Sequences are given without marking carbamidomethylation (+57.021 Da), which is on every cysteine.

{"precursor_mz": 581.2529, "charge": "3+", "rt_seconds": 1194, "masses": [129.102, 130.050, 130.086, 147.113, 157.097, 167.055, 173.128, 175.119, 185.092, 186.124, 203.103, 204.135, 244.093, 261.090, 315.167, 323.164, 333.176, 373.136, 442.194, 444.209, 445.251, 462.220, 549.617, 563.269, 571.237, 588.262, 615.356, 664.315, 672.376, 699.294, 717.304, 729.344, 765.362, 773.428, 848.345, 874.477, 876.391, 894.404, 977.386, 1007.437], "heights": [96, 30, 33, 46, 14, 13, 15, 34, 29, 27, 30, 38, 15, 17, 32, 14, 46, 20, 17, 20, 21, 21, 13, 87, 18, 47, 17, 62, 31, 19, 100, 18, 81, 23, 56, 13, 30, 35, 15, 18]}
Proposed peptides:
1. KSENEEMETTTEEGK | 0.99
PTMs: none
Molecular formula: C68H112N18O33S
Explained intensity: 81%
Bonds covered: 11 of 14
Protein match: Heat shock protein 4b (HSPA4, A0A671WZR4)
Taxon: Sparus aurata
Observed mass: 1740.737 Da
Order not fixed by the main ion series: K1-E3, N4-E5
Matched peaks:
ion	m/z
y1-H2O+	129.102
y1-NH3+	130.086
y1+	147.113
internal-TT-H2O	185.092
y2-H2O+	186.124
internal-TT	203.103
y2+	204.135
internal-EN	244.093
internal-EM	261.090
y3-H2O+	315.167
y3+	333.176
internal-ENE	373.136
b4-NH3+	442.194
y4-H2O+	444.209
y4+	462.220
y5+	563.269
b5-NH3+	571.237
b5+	588.262
y6+	664.315
y12++	699.294
b6+	717.304
y7+	765.362
b7+	848.345
y8-H2O+	876.391
y8+	894.404
b8+	977.386
y9-H2O+	1007.437

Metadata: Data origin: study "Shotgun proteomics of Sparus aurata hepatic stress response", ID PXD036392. Material from Sparus aurata was analysed. Experimental condition: material: liver; trial: overcrowding; time: 54 days. Proteolysis was carried out with trypsin. Mass spectrometer: Q Exactive.